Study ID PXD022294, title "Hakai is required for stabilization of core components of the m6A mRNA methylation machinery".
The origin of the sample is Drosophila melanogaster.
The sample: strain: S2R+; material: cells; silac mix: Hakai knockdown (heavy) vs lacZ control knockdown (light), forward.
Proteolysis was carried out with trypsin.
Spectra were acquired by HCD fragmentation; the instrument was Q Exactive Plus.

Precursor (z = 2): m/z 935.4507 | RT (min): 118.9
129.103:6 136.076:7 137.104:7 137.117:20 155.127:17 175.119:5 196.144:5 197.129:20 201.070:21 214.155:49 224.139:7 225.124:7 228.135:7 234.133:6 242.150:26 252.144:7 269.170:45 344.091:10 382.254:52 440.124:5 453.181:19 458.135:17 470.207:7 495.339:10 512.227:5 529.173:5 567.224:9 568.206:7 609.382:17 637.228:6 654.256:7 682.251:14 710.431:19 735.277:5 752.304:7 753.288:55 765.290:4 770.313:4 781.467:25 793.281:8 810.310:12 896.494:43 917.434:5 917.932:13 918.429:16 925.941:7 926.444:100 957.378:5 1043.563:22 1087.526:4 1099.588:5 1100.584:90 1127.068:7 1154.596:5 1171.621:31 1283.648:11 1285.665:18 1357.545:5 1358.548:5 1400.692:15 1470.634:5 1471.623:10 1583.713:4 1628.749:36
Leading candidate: QLC[Nethylmaleimide]DNAGFDATNILNK[Label:13C(6)15N(2)] (prob. 99%)
Mods: N-ethylmaleimide on C3 and a heavy SILAC label on K16; Elemental formula: C73[13C]6H124N20[15N]2O28S; Share of listed intensity explained: 83%; Bonds covered: 14 of 15; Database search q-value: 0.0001; Neutral mass: 1868.887 Da
Fragment matches: 155.127 y1 | 269.170 y2 | 382.254 y3 | 495.339 y4 | 609.382 y5 | 710.431 y6 | 781.467 y7 | 896.494 y8 | 1043.563 y9 | 1100.584 y10 | 1171.621 y11 | 1285.665 y12 | 1400.692 y13 | 1628.749 y14 | 242.150 b2 | 470.207 b3 | 770.313 b6 | 137.117 y1-H2O | 252.144 y2-NH3 | 1154.596 y11-NH3 | 224.139 b2-H2O | 225.124 b2-NH3 | 453.181 b3-NH3 | 567.224 b4-H2O | 568.206 b4-NH3 | 682.251 b5-NH3 | 752.304 b6-H2O | 753.288 b6-NH3 | 810.310 b7-NH3 | 957.378 b8-NH3 | 1357.545 b12-H2O | 1470.634 b13-H2O | 1471.623 b13-NH3 | 1583.713 b14-H2O | 214.155 a2 | 926.444 prec-H2O++ | 228.135 int NI | 344.091 int C[Nethylmaleimide]D | 458.135 int C[Nethylmaleimide]DN | 529.173 int C[Nethylmaleimide]DNA | 1358.548 b12-H2O isotope